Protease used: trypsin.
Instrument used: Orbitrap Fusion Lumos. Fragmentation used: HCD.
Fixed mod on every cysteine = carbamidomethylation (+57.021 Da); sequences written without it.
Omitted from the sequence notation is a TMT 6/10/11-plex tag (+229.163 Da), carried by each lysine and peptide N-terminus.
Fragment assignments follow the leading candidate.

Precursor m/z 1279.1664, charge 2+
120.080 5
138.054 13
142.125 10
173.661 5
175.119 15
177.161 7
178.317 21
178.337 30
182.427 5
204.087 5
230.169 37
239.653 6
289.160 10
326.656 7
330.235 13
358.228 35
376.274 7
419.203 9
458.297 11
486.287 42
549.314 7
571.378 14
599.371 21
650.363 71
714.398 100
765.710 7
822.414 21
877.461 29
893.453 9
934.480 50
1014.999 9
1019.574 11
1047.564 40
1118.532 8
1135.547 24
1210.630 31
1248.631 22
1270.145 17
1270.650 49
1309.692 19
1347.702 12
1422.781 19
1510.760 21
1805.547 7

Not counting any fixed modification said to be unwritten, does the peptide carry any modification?
Modifications to report: none.

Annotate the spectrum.
y1 175.119, y2 289.160, y4 549.314, y5 650.363, y7 822.414, y8 893.453, y10 1135.547, y11 1248.631, y12 1347.702, y13 1510.760, b1 358.228, b2 486.287, b3 599.371, b4 714.398, b5 877.461, b6 934.480, b7 1047.564, b8 1210.630, b9 1309.692, b10 1422.781, y3-NH3 419.203, y10-NH3 1118.532, a1 330.235, a2 458.297, a3 571.378, a7 1019.574, precursor-NH3++ 1270.650, imm(F) 120.080, intact tag 230.169

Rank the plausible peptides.
QQLDYGIYVINQAGDTIFNR 0.99

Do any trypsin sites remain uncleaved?
No, none.

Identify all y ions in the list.
y1, y2, y4, y5, y7, y8, y10, y11, y12 and y13.

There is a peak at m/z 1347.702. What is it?
The peak at m/z 1347.702 is y12: the last 12 residues (VINQAGDTIFNR), charge 1+.

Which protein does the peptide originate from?
Beta-1,4-galactosyltransferase 1 (B4GALT1, P15291), residues 205 to 224.